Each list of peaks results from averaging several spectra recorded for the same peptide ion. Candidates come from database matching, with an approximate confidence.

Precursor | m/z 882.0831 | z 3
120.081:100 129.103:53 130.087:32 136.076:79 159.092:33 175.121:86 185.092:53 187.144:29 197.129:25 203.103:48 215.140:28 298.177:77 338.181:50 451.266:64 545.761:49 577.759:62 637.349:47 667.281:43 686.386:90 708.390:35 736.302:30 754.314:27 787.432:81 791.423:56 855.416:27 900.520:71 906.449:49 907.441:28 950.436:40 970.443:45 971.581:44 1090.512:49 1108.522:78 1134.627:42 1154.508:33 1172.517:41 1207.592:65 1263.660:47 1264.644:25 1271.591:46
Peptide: TTLAGDTLDNSNGIVW(ox)DM(ox)AWLYR
ID confidence: strong
Theoretical neutral mass: 2643.2275 Da; Share of listed intensity explained: 59%; Backbone bonds with an ion: 10 of 22; Protein match: MltA-interacting protein (mipA, P0A908); Taxon: Escherichia coli; Order not fixed by the main ion series: L3-I14
Peak annotations:
120.081 100 none
129.103 53 none
130.087 32 none
136.076 79 imm. Y
159.092 33 imm. W
175.121 86 y1
185.092 53 b2-H2O
187.144 29 int TL-CO
197.129 25 int TL-H2O
203.103 48 b2
215.140 28 int TL
298.177 77 b3-H2O
338.181 50 y2
451.266 64 y3
545.761 49 none
577.759 62 y8-H2O 2+
637.349 47 y4
667.281 43 none
686.386 90 none
708.390 35 y5
736.302 30 none
754.314 27 none
787.432 81 none
791.423 56 y6-CH4SO
855.416 27 y6
900.520 71 none
906.449 49 y7-CH4SO
907.441 28 y7-CH4SO 13C
950.436 40 none
970.443 45 y7
971.581 44 none
1090.512 49 none
1108.522 78 y8-CH4SO
1134.627 42 none
1154.508 33 y8-H2O
1172.517 41 y8
1207.592 65 y9-CH4SO
1263.660 47 none
1264.644 25 none
1271.591 46 y9

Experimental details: The sample was obtained from Escherichia coli. Fragmentation = HCD.